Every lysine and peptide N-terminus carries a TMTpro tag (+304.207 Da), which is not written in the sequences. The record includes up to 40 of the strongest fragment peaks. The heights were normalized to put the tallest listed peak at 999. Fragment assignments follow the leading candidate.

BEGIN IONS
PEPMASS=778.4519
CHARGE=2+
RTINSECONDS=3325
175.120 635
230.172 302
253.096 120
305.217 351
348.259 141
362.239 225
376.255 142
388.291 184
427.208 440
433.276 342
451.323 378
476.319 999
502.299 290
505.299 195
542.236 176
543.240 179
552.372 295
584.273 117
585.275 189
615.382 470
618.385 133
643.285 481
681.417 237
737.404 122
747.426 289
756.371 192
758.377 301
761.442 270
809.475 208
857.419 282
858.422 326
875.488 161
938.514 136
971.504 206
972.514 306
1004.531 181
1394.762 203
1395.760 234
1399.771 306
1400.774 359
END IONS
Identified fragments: 451.323 = y1 | 552.372 = y2 | 681.417 = y3 | 809.475 = y4 | 938.514 = y5 | 376.255 = b1 | 505.299 = b2 | 618.385 = b3 | 747.426 = b4 | 875.488 = b5 | 1004.531 = b6 | 348.259 = a1 | 305.217 = tag ion
Peptide: AELEQETK
Confidence: 0.99
Formula: C55[13C]14H116N12[15N]4O23 | Explained intensity: 26% | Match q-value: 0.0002

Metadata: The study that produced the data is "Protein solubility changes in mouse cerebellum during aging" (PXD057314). The sample was prepared from Mus musculus. Conditions of this sample: run type: fraction series; material: cerebellum; fraction: 42. The peptides result from digestion with trypsin. Which instrument and fragmentation? Orbitrap Exploris 480 and HCD.